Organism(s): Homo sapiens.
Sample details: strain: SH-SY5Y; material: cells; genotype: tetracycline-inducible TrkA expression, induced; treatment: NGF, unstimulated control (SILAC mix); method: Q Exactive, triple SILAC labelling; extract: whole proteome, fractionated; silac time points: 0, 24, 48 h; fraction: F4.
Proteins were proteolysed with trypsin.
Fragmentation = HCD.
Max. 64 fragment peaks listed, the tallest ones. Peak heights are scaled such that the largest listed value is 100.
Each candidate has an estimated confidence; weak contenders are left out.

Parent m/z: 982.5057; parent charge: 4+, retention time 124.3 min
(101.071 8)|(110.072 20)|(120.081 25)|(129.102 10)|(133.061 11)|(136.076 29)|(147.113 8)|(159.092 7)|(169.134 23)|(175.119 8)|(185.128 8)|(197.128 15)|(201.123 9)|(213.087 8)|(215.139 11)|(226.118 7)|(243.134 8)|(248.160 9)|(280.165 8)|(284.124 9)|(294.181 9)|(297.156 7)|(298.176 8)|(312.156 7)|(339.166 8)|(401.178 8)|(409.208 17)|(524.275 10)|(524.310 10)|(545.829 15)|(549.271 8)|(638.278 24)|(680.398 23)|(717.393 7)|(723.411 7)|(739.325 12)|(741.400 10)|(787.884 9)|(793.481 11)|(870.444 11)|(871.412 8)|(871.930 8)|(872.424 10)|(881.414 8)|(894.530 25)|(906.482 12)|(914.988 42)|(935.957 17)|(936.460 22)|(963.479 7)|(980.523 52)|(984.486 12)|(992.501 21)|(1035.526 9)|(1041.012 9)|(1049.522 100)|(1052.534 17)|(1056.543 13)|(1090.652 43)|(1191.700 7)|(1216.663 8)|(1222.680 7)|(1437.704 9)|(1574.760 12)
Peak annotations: y1+ +K = 147.113, y2+ +T = 248.160, y4+ +YL = 524.310, y6+ +GV = 680.398, y7+ +L = 793.481, y8+ +T = 894.530, y10+ +PV = 1090.652, y10++ = 545.829, y11+ +T = 1191.700, y17++ = 914.988, y25+++ = 906.482, b3+ +RED = 401.178, b7+ = 881.414, b12+ = 1437.704, b13+ +H = 1574.760, b13++ = 787.884, b15++ +PA = 871.930, b16++ +Q = 935.957, b17++ +L = 992.501, b18++ +N = 1049.522, y1-H2O+ = 129.102, b18-NH3++ = 1041.012, internal-PV-CO = 169.134, internal-PV = 197.128, internal-VT = 201.123, internal-IT = 215.139, internal-TPV-H2O = 280.165, internal-PPV = 294.181, internal-PAQ = 297.156, internal-TPV = 298.176, internal-PVD = 312.156, internal-PPVD = 409.208, internal-PPVDND = 638.278, Q immonium = 101.071, H immonium = 110.072, F immonium = 120.081, Y immonium = 136.076, b15++ iso1 = 872.424, b16++ iso1 = 936.460
Sequence: REDYFGITNLVEHPAQLNPPVDNDTPVTLGVYLTK selected as M+1
Probability correct: 90%
Alternative assignments: none
Bonds covered: 17 of 34 | Organism: Homo sapiens | Precursor neutral mass: 3925.994 Da (M+1 peak)